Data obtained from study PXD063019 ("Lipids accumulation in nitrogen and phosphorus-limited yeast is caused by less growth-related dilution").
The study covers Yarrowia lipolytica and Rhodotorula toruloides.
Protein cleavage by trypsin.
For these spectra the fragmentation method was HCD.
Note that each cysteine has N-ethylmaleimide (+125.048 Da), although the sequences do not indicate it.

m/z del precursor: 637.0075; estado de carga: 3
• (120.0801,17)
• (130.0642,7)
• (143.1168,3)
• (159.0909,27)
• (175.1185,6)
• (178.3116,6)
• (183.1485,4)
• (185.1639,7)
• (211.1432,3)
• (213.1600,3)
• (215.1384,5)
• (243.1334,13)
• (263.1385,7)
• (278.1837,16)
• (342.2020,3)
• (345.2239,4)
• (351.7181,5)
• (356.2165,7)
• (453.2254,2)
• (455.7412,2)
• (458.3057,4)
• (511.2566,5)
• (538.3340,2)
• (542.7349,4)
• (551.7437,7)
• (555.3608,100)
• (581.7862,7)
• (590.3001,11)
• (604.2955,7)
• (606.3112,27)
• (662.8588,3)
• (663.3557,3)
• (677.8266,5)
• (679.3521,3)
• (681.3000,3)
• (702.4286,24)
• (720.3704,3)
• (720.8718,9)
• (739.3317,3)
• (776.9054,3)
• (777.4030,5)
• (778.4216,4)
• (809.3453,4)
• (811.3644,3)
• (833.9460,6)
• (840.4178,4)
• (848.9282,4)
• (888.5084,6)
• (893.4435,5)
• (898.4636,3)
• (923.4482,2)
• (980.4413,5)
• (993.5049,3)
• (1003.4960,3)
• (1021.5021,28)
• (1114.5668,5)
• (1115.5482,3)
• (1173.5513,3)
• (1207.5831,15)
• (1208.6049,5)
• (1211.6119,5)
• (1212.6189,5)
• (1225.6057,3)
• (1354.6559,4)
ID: LVNNHTVDQWFPLVAR - 0.99
Modifications: none | Molecular formula: C88H133N25O23 | Calculated mass: 1908.0006 Da | Explained intensity: 63% | Precursor neutral mass: 1908.001 Da | Stretches of unproven order: N3-T6, V14-A15
Matched peaks:
120.0801: imm. F
159.0909: imm. W
175.1185: y1
183.1485: internal PL-CO
185.1639: a2
211.1432: internal PL
213.1600: b2
278.1837: y5^2
345.2239: y3
351.7181: y6^2
458.3057: y4
511.2566: b9^2
538.3340: y5-NH3
555.3608: y5
604.2955: b10^2
677.8266: b11^2
679.3521: b6
702.4286: y6
778.4216: b7
840.4178: y14-NH3^2
848.9282: y14^2
888.5084: y7
893.4435: b8
898.4636: y15^2
993.5049: a9
1003.4960: b9-H2O
1021.5021: b9
1114.5668: y9-NH3
1207.5831: b10
1354.6559: b11